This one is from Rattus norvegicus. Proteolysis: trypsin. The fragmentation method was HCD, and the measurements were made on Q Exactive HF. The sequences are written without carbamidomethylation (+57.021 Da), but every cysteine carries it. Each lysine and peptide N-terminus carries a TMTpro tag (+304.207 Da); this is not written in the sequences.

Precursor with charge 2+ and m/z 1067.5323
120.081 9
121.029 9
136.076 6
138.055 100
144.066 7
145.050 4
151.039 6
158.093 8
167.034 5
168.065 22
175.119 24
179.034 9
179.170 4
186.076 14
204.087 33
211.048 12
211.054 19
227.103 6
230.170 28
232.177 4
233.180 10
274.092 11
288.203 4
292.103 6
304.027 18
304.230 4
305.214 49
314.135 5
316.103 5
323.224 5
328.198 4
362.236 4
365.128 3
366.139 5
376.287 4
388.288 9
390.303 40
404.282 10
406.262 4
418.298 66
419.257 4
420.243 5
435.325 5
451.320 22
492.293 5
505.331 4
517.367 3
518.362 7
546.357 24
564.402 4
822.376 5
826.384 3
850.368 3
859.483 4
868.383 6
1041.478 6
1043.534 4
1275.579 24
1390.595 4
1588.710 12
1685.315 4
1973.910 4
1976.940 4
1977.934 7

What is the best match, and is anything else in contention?
LQPTDSFSQSSCFGLR (firm)

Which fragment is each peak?
- 418.298: b1
- 305.214: whole tag
- 390.303: a1
- 175.119: y1
- 1275.579: y11
- 546.357: b2
- 1588.710: y14
- 120.081: F immonium
- 158.093: y1-NH3
- 518.362: a2
- 1041.478: y9
- 314.135: int(PTD)
- 492.293: y4
- 859.483: b5
- 1390.595: y12
- 328.198: y3-NH3
- 288.203: y2
- 365.128: int(CFG)
- 826.384: y7
- 850.368: y15-NH3²⁺

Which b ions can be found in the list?
b1, b2 and b5.

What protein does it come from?
Phenazine biosynthesis-like domain-containing protein (Pbld, Q68G31), residues 53 to 68 (shared; other genes: 1).

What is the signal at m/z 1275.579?
For m/z 1275.579, the assignment is y11: the last 11 residues (SFSQSSCFGLR), charge 1+.